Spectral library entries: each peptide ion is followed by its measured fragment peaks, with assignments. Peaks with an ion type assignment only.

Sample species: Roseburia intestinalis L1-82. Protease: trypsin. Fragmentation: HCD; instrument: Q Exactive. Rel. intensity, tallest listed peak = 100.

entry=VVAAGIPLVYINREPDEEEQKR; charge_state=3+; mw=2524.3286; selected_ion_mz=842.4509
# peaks
> 175.119;17 = y1
> 183.149;5 = IP-CO internal
> 199.144;33 = b2
> 200.103;8 = AAG internal
> 211.144;7 = IP internal
> 228.134;2 = IN internal
> 242.149;6 = VAA internal
> 258.108;1 = EQ internal
> 268.165;2 = GIP internal
> 270.181;21 = b3
> 299.171;15 = VAAG internal
> 303.214;1 = y2
> 310.212;4 = PLV internal
> 313.186;9 = AAGI internal
> 313.223;3 = a4
> 341.218;8 = b4
> 370.244;7 = a5
> 398.239;14 = b5
> 431.272;4 = y3
> 473.276;2 = PLVY internal
> 483.328;6 = a6
> 511.323;6 = b6
> 560.315;4 = y4
> 689.357;3 = y5
> 818.399;13 = y6
> 853.409;5 = y13++
> 902.945;5 = y14++
> 959.486;3 = y15++
> 999.008;2 = y16-H2O++
> 999.501;7 = y16-NH3++
> 1008.012;100 = y16++
> 1030.477;6 = y8
> 1064.554;5 = y17++
> 1084.551;2 = y18-NH3++
> 1093.065;23 = y18++
> 1128.584;15 = y19++
> 1155.586;2 = y20-NH3++
> 1159.522;2 = y9
> 1164.102;48 = y20++
> 1213.637;3 = y21++
> 1412.648;1 = y11-NH3
//
Reliability: near certain

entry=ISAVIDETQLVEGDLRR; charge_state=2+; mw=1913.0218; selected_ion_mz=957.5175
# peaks
> 143.118;8 = AV-CO internal
> 171.113;6 = AV internal
> 173.128;6 = a2
> 175.119;59 = y1
> 183.113;26 = b2-H2O
> 201.123;14 = b2
> 229.118;5 = ID internal
> 230.113;5 = TQ internal
> 244.165;7 = a3
> 254.150;54 = b3-H2O
> 258.144;16 = SAV internal
> 272.160;33 = b3
> 343.233;35 = a4
> 371.228;39 = b4
> 426.293;5 = y3-H2O
> 427.277;12 = y3-NH3
> 444.304;59 = y3
> 484.314;6 = b5
> 543.306;5 = y9++
> 593.830;23 = y10++
> 598.342;10 = y5-H2O
> 616.352;23 = y5
> 649.347;15 = y11-H2O++
> 658.352;100 = y11++
> 715.866;8 = y12++
> 745.395;7 = y6
> 772.403;5 = y13++
> 772.908;9 = y13++ isotope
> 821.943;6 = y14++
> 827.439;13 = y7-NH3
> 857.463;10 = y15++
> 900.976;10 = y16++
> 939.485;5 = b9-H2O
> 940.529;10 = y8-NH3
> 948.514;26 = prec-H2O++
> 949.013;37 = prec-NH3++
> 1068.581;7 = y9-NH3
> 1070.575;8 = b10
> 1169.635;12 = b11
> 1186.658;5 = y10
> 1298.678;12 = b12
> 1413.699;23 = y12-NH3
> 1430.726;10 = y12
> 1526.782;16 = y13-NH3
> 1543.815;6 = y13
> 1739.917;11 = b16
//
Reliability: near certain